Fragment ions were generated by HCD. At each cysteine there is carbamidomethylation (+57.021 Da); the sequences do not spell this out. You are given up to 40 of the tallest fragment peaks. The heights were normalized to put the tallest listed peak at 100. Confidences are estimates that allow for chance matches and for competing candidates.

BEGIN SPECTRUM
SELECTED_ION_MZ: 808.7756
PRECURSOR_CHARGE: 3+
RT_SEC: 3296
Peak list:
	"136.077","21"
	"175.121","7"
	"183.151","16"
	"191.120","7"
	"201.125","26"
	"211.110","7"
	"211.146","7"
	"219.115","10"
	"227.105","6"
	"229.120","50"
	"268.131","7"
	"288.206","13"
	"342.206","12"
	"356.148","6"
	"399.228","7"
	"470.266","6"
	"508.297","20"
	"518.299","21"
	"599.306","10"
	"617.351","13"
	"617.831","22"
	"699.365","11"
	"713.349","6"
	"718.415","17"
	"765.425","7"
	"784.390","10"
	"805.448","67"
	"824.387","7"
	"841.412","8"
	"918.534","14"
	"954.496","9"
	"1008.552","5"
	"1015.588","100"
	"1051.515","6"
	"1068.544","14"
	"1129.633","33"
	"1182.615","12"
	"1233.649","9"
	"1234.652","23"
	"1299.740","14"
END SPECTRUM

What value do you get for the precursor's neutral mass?
The value is 2423.305 Da, the product of (m/z − 1.00728) and 3.

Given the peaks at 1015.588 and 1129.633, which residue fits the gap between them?
Observed difference: 114.045. Matching residue: asparagine (N). Residue mass: 114.043.

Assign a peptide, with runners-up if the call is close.
EVIPSTLAENAGLNPISTVTELR
Estimated confidence: 99%
Alternative assignments: none

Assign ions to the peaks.
175.121  y(1)+
183.151  internal IP-CO
201.125  a(2)+
211.110  b(2)-H2O+
211.146  internal IP
229.120  b(2)+
288.206  y(2)+
342.206  b(3)+
399.228  internal IPST
470.266  internal PSTLA
508.297  y(9)++
518.299  y(4)+
599.306  internal PSTLAE
718.415  y(6)+
805.448  y(7)+
918.534  y(8)+
1015.588  y(9)+
1129.633  y(10)+
1182.615  b(12)+
1299.740  y(12)+

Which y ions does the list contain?
y1, y2, y4, y6, y7, y8, y9, y10 and y12.

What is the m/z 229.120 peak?
At m/z 229.120: b(2)+, corresponding to the first 2 residues (EV), charge 1+.

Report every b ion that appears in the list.
b2, b3 and b12.